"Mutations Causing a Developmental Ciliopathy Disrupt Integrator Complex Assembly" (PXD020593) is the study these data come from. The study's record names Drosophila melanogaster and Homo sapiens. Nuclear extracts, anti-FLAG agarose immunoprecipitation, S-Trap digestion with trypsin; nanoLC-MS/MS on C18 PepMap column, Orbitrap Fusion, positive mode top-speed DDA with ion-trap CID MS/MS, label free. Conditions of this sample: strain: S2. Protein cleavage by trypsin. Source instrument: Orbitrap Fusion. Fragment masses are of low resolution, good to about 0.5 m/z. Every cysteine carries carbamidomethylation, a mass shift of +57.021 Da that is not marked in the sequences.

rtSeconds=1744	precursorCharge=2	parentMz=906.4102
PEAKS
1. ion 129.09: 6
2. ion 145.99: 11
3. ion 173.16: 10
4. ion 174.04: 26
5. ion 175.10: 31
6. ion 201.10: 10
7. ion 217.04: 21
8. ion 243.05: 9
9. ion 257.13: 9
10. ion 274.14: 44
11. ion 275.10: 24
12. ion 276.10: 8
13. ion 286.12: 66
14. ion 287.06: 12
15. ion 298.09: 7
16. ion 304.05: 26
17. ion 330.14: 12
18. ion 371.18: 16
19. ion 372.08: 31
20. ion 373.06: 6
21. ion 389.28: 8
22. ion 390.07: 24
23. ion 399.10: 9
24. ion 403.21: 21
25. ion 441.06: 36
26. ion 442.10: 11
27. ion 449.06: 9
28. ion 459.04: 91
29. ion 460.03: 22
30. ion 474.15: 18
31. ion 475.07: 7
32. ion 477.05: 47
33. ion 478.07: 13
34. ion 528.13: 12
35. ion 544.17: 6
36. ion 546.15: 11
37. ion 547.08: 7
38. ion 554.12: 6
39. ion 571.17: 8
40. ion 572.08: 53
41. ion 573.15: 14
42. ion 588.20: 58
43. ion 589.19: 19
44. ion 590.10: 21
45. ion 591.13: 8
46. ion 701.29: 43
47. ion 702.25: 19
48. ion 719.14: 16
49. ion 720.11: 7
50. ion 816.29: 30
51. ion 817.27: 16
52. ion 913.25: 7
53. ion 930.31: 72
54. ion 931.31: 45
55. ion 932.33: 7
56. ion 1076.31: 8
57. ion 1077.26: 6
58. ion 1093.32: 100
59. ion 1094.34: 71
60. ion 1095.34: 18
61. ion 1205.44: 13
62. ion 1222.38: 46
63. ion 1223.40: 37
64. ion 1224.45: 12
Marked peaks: y1 +R (175.10), y2 +V (274.14), y3 +E (403.21), y4 +A (474.15), y5 +N (588.20), y6 +I (701.29), y7 +D (816.29), y8 +N (930.31), y9 +Y (1093.32), y10 +E (1222.38), b1 +[Acetyl]-M (174.04), b3 +TD (390.07), b4 +S (477.05), b5 +L (590.10), b6 +E (719.14), y5-17 (571.17), y8-17 (913.25), y9-17 (1076.31), y10-17 (1205.44), b3-18 (372.08), b4-18 (459.04), b5-18 (572.08), a1 (145.99), a4 (449.06), b2-18 or y2-17 (257.13), b3-18 M+1 (373.06), b4-18 M+1 (460.03), y4 M+1 (475.07), b4 M+1 (478.07), b5-18 M+1 (573.15), y5 M+1 (589.19), b5 M+1 (591.13), y6 M+1 (702.25), b6 M+1 (720.11), y7 M+1 (817.27), y8 M+1 (931.31), y9-17 M+1 (1077.26), y9 M+1 (1094.34), y10 M+1 (1223.40)
Leading candidate: [Acetyl]-MTDSLEYNDINAEVR
Posterior probability: 99%
Modifications: acetylation on the N-terminus
Elemental formula: C75H118N20O30S
Precursor mass error: +0.8 ppm
Matched intensity: 75%
Source protein: FACT complex subunit Ssrp1 (Ssrp, Q05344)
Location: 1-15
Observed mass: 1810.806 Da
Order taken from the database: T2-D3